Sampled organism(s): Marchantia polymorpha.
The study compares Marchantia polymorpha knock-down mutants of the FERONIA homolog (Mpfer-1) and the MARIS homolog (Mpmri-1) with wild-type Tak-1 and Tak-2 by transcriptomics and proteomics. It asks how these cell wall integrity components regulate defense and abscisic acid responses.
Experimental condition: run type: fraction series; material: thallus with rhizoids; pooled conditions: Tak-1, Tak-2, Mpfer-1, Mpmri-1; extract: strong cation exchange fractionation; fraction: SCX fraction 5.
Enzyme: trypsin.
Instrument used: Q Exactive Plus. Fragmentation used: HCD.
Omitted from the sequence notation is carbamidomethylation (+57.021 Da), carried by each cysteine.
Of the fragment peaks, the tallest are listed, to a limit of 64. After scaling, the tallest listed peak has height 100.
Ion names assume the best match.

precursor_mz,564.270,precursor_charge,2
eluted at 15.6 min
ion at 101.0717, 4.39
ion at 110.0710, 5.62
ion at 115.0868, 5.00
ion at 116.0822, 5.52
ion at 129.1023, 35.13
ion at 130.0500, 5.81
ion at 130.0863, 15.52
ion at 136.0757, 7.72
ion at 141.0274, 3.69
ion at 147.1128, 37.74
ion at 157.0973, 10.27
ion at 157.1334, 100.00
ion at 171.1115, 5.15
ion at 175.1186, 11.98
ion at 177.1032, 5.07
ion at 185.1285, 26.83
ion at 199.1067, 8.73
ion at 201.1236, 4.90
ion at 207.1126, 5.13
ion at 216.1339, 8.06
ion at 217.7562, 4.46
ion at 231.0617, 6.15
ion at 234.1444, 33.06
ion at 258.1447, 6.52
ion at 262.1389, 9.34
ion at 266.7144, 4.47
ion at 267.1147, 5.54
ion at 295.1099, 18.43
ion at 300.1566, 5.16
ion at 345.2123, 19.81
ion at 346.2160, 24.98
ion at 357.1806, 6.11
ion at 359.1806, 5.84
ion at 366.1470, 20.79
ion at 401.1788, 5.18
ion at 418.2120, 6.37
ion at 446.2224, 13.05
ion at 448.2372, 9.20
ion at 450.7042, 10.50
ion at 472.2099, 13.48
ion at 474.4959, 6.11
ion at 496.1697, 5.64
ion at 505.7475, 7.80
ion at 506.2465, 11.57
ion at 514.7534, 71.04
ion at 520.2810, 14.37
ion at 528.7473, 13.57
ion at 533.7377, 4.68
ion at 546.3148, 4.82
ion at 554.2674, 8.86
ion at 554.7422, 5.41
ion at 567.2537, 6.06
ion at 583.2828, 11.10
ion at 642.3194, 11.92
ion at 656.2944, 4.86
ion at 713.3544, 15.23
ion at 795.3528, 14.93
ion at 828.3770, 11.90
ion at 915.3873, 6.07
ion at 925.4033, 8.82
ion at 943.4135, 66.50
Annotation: 147.1128 is y1 | 262.1389 is y2 | 448.2372 is y4 | 642.3194 is y6 | 713.3544 is y7 | 357.1806 is y7^2 | 828.3770 is y8 | 943.4135 is y9 | 472.2099 is y9^2 | 528.7473 is y10^2 | 185.1285 is b2 | 300.1566 is b3 | 129.1023 is y1-H2O | 130.0863 is y1-NH3 | 925.4033 is y9-H2O | 157.1334 is a2 | 231.0617 is internal DD | 110.0710 is imm. H
Peptide: AIDDAGHSVDK (confidence 0.99)
Elemental formula: C46H74N14O19
Monoisotopic mass: 1126.5255 Da
Cleavages seen: 8 of 10
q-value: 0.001
Observed mass: 1126.525 Da